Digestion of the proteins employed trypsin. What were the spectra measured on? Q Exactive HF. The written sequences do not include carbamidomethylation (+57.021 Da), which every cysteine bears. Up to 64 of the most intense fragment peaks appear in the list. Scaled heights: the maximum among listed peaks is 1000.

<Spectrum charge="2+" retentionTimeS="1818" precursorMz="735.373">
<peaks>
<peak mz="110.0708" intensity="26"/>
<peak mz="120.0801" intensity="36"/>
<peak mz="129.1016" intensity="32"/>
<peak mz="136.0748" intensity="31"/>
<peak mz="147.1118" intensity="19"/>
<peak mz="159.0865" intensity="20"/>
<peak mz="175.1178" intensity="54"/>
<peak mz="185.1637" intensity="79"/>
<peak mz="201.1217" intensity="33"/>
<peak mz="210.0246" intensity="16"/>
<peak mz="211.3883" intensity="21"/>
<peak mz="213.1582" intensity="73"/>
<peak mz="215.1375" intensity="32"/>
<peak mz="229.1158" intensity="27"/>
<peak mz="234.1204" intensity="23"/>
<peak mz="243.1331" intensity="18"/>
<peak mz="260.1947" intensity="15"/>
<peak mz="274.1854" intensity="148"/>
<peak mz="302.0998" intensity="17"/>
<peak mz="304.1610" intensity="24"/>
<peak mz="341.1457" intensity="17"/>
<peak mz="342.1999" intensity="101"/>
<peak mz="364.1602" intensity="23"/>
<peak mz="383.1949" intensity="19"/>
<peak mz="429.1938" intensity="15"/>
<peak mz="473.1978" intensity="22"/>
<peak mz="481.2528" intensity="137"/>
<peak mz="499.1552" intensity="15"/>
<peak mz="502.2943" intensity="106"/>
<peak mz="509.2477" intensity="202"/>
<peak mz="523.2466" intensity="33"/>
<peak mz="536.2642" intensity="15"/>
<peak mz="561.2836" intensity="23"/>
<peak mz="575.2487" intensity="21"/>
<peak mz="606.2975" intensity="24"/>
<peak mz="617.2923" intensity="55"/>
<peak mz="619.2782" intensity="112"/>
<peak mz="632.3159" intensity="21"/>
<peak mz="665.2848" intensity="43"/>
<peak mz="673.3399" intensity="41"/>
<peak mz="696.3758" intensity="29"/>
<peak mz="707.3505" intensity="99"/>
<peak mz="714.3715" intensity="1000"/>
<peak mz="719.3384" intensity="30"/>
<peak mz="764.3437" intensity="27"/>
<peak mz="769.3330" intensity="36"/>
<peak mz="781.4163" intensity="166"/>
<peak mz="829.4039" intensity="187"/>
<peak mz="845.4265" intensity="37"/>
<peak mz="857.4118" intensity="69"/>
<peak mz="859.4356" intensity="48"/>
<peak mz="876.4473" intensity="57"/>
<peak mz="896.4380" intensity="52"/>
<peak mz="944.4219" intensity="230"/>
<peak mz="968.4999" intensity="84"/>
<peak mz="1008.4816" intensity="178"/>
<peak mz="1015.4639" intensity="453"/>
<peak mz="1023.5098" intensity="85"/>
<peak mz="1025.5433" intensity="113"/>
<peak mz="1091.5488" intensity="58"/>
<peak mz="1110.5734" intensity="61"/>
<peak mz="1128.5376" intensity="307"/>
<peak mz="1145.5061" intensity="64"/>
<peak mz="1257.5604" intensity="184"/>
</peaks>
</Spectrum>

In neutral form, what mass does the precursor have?
The neutral mass is 1468.731 Da, from (m/z − 1.00728) × 2.

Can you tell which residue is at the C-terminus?
Arginine [R].

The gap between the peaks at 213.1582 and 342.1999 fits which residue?
The observed gap, 129.0417, agrees with the residue mass of glutamate (E), 129.0426.

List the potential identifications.
#1 LVELADDPDIDVR [99%]

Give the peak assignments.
{"175.1178": "y_1", "185.1637": "a_2", "201.1217": "int. VE-CO", "213.1582": "b_2", "215.1375": "int. EL-CO", "229.1158": "int. VE", "243.1331": "int. EL", "274.1854": "y_2", "342.1999": "b_3", "429.1938": "int. ELAD", "502.2943": "y_4", "714.3715": "y_6", "829.4039": "y_7", "944.4219": "y_8", "1015.4639": "y_9", "1128.5376": "y_10"}

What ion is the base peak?
The ion observed at m/z 714.3715 is y_6. It represents the last 6 residues (PDIDVR), charge 1+.

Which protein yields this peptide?
TOG domain-containing protein (PPAR00522_LOCUS3830, A0A7S0Y9B7, Polytomella parva), residues 561 to 573.